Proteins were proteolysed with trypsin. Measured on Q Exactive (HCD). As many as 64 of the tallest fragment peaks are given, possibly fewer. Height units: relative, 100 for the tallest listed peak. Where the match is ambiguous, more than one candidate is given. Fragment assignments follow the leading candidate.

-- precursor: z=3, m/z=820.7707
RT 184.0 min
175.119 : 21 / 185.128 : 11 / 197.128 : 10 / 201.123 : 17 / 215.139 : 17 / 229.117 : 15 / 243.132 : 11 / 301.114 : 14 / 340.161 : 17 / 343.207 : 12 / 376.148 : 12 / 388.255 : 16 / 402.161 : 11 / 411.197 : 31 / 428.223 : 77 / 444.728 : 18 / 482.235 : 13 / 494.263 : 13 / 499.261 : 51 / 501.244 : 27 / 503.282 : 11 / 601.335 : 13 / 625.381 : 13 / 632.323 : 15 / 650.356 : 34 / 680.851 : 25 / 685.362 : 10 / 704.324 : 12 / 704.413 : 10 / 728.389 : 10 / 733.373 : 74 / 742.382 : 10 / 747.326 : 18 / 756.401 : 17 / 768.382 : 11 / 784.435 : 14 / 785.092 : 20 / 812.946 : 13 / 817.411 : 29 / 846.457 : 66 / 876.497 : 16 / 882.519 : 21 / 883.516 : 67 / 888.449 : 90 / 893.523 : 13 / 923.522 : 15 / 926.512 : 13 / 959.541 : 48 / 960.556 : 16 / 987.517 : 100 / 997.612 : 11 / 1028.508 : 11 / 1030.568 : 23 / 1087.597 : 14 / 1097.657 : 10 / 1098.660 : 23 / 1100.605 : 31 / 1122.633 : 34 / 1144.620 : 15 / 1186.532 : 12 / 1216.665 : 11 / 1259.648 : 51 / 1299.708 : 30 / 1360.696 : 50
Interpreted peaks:
| m/z | ion |
|---|---|
| 987.517 | b9 |
| 888.449 | b8 |
| 733.373 | y7 |
| 846.457 | y8 |
| 1259.648 | y12 |
| 1360.696 | y13 |
| 959.541 | y9 |
| 1100.605 | b10 |
| 817.411 | b7 |
| 680.851 | y13++ |
| 444.728 | b8++ |
| 215.139 | internal-LT |
| 201.123 | internal-DI-CO |
| 960.556 | y9 isotope |
| 388.255 | y4 |
| 632.323 | y6 |
| 923.522 | b9-CH4SO |
| 1144.620 | y11 |
| 229.117 | internal-DI |
| 301.114 | internal-N[Deamidated]GQ |
| 1087.597 | y10 |
| 494.263 | b9++ |
| 704.324 | b6 |
| 1028.508 | b19-NH3++ |
| 402.161 | internal-TN[Deamidated]GQ |
| 503.282 | y5 |
| 243.132 | internal-LE |
| 185.128 | internal-IA |
| 197.128 | internal-LT-H2O |
| 728.389 | y14-H2O++ |
| 742.382 | b14-H2O++ |
Match: KAM[Oxidation]LEDIAVLTN[Deamidated]GQLITEDAGLK - firm, 99%
Modifications: oxidation on M3 and deamidation on N12; Chemical formula: C106H182N26O38S; Calculated monoisotopic mass: 2459.2829 Da; Precursor mass error: +3.0 ppm; Share of listed intensity explained: 54%; Bond coverage: 14 of 22; Residues the ladder does not order: K1-D6, A20-K23